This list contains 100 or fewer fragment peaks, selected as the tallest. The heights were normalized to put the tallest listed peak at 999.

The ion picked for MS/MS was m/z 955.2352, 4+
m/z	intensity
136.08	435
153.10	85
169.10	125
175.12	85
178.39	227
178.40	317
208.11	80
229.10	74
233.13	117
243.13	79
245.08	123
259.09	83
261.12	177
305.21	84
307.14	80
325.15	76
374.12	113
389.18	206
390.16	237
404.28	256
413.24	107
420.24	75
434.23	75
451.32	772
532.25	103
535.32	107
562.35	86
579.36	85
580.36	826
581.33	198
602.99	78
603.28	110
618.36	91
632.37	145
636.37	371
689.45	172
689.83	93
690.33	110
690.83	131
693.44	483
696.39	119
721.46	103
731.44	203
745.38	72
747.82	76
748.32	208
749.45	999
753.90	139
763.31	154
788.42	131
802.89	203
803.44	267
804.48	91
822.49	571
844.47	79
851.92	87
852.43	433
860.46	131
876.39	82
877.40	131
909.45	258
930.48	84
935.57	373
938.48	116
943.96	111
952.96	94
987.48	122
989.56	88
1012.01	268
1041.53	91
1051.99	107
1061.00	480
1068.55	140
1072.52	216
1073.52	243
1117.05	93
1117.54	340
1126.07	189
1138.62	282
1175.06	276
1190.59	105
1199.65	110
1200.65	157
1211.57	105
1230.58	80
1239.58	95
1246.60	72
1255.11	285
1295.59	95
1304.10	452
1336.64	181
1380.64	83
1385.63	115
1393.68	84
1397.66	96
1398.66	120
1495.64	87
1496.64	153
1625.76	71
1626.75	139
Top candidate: [TMTpro]-VENK[TMTpro]S[Phospho]NEDVNSSELDEEYLIELEK[TMTpro]
Certainty: 99%
Competing matches: -
Theoretical neutral mass: 3816.9016 Da | Mass error: +2.6 ppm | Intensity explained: 52% | From protein: Tetratricopeptide repeat protein 1 (TTC1, Q99614) | Organism: Homo sapiens | Observed mass: 3816.912 Da
Assigned peaks: y1 at 451.32 | y2 at 580.36 | y3 at 693.44 | y4 at 822.49 | y5 at 935.57 | b1 at 404.28 | b7^2 at 745.38 | b8^2 at 802.89 | b9^2 at 852.43 | b10^2 at 909.45 | b11^2 at 952.96 | b13^2 at 1061.00 | b14^2 at 1117.54 | b15^2 at 1175.06 | b16^2 at 1239.58 | b17^2 at 1304.10 | b18^2 at 1385.63 | y2-H2O at 562.35 | y4-H2O at 804.48 | b7-H3PO4^2 at 696.39 | b8-H3PO4^2 at 753.90 | b9-H3PO4^2 at 803.44 | b10-H3PO4^2 at 860.46 | b11-H2O^2 at 943.96 | b12-H2O^2 at 987.48 | b13-H3PO4^2 at 1012.01 | b13-H2O^2 at 1051.99 | b14-H3PO4^2 at 1068.55 | b15-H3PO4^2 at 1126.07 | b16-H3PO4^2 at 1190.59 | b16-H2O^2 at 1230.58 | b17-H3PO4^2 at 1255.11 | b17-NH3^2 at 1295.59 | b18-H3PO4^2 at 1336.64 | int(EL) at 243.13 | int(ED) at 245.08 | int(EE) at 259.09 | int(DEE) at 374.12 | immonium Y at 136.08 | cleaved tag at 305.21

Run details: Sampled organism(s): Homo sapiens. The sample: extract: phosphopeptide enrichment (Fe-NTA). Protease: trypsin. Note that the data were acquired on Orbitrap Fusion Lumos with HCD fragmentation.